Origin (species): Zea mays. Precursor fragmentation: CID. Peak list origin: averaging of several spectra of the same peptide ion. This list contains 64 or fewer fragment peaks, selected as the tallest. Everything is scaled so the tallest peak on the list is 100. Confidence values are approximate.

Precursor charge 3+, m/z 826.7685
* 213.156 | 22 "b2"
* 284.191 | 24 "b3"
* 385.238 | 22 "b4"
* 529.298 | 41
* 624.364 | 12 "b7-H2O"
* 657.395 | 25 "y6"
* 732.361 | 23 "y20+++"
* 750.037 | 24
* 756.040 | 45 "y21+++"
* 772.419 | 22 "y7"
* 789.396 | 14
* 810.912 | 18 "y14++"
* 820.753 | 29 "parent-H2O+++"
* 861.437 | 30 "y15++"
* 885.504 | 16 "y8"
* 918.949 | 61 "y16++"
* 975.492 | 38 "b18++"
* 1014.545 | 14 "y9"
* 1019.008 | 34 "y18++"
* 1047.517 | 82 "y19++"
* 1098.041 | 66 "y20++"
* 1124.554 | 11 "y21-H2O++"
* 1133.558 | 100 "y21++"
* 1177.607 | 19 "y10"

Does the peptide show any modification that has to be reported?
Yes. Modification entry: carbamidomethylation on C10.

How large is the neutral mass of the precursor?
It comes to 2477.284 Da, via (m/z − 1.00728) × 3.

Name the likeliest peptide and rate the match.
LVATGSLDTC(cam)AIVYEIDKPVASR, 99%